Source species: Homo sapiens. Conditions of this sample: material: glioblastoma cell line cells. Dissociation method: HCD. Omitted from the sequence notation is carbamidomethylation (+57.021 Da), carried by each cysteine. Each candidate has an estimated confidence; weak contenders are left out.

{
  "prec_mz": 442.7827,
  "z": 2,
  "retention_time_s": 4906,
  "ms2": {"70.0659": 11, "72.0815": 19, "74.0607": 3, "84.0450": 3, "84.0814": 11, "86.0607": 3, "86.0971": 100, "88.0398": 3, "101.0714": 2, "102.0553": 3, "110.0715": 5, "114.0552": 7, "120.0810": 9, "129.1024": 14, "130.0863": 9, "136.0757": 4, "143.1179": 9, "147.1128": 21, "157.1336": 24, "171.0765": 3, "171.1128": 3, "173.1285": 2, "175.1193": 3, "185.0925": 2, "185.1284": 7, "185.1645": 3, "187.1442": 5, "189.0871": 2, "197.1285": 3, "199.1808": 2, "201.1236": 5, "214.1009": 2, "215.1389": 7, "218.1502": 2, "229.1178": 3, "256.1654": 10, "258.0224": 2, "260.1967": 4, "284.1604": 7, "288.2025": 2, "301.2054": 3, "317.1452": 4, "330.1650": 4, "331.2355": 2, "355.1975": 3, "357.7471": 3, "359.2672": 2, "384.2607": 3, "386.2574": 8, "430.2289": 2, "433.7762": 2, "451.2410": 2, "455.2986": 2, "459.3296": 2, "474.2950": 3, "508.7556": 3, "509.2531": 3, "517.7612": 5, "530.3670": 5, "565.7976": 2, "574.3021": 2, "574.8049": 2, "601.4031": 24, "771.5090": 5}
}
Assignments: 147.1128 [y1 +K], 218.1502 [y2 +A], 331.2355 [y3 +L], 459.3296 [y4 +K], 530.3670 [y5 +A], 601.4031 [y6 +A], 301.2054 [y6++], 357.7471 [y7++ +I], 771.5090 [y8 +G], 386.2574 [y8++], 114.0552 [b1 +[Acetyl]-A], 171.0765 [b2 +G], 284.1604 [b3 +I], 355.1975 [b4 +A], 129.1024 [y1-H2O], 130.0863 [y1-NH3], 201.1236 [y2-NH3], 86.0607 [a1], 256.1654 [a3], 433.7762 [p-H2O++], 143.1179 [int(GI-CO)], 157.1336 [int(IA-CO)], 171.1128 [int(GI)], 185.1284 [int(IA)], 384.2607 [int(IAAK)], 84.0814 [Imm-K-NH3], 86.0971 [Imm-L/I]
Best candidate: [Acetyl]-AGIAAKLAK
Conf.: 99%
Mods: acetylation on the N-terminus; Formula: C40H73N11O11; Matched intensity: 68%; Cleavages seen: 8 of 8; Protein: Calpain-2 catalytic subunit (CAPN2, P17655); Observed mass: 883.551 Da